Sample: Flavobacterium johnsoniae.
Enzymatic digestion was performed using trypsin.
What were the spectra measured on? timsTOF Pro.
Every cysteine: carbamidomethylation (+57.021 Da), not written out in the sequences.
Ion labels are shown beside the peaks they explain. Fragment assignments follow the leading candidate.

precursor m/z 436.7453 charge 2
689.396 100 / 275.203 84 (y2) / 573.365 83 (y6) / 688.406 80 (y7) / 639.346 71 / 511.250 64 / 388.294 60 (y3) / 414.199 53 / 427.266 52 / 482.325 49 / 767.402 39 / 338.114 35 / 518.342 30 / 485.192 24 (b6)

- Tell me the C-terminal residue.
  K, that is, lysine.

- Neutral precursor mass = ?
  871.476 Da, where the mass equals 2 times (m/z − 1.00728).

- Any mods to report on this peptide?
  No modification to report.

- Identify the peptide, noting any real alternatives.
  SPDGGALKK
Certainty: 95%

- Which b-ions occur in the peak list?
  b6.